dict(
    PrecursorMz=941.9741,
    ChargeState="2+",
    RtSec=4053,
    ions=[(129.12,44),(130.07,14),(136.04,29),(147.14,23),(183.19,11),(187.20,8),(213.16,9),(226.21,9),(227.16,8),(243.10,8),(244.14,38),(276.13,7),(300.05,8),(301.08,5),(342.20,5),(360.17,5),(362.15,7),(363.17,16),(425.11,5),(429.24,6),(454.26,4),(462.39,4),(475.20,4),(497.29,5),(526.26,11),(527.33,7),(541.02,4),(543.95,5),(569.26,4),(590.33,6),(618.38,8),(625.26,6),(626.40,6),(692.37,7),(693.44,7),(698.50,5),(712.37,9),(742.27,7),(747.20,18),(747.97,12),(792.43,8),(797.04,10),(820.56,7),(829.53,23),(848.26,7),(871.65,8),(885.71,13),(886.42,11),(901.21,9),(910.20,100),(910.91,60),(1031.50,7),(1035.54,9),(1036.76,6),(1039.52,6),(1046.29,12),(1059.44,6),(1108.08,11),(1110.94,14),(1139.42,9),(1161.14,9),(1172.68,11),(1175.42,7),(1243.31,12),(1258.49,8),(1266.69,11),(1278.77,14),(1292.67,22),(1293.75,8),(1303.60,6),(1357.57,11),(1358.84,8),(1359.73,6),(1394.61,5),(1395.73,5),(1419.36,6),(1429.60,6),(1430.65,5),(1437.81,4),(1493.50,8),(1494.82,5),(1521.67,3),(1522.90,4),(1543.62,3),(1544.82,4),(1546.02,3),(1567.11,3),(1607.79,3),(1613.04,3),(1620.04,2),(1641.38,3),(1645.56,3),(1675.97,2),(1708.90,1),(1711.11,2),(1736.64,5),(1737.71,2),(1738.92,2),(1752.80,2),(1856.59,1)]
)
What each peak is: 147.14 y1 +K, 276.13 y2 +E, 363.17 y3 +S, 526.26 y4 +Y, 625.26 y5 +V, 712.37 y6 +S, 1035.54 y9 +PLI, 792.43 y14 2+, 885.71 y16 2+ +VS, 213.16 b2 +[+42.0106]-AV, 300.05 b3 +S, 692.37 b7, 848.26 b8 +R, 1258.49 b12, 1357.57 b13 +V, 1607.79 b15 +YS, 1736.64 b16 +E, 129.12 y1-H2O, 1752.80 y16-NH3, 429.24 b4-H2O, 136.04 Imm-Y, 1737.71 b16 isotope
Peptide: [+42.0106]-AVSM[+15.9949]ACARPLISVYSEK
Chance of being right: 99%
Modified residues: acetylation on the N-terminus and oxidation on M4 | Calculated monoisotopic mass: 1881.9329 Da | Error: +0.4 ppm | Share of listed intensity explained: 25% | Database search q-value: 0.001 | Neutral mass: 1881.934 Da | Order taken from the database: M4-A7, P9-I11

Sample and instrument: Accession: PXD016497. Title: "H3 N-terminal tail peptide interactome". In terms of species, the sample is from Xenopus laevis. The study asks why the histone variant H3.3, and in particular its serine 31, is required for Xenopus gastrulation. Biotinylated H3.3 N-terminal tail peptides (wild type, S31A, phospho-mimic S31D) were used as baits in pull-downs from interphase or mitotic Xenopus egg extracts to identify proteins attracted or repelled by the S31 change. The sample: material: egg extract; extract: biotinylated H3.3 N-terminal tail peptide pull-down, streptavidin beads. Cleavage enzyme: trypsin. Tandem mass spectra were obtained on Orbitrap Fusion by means of HCD fragmentation. Expect fragment mass errors of up to 0.5 m/z.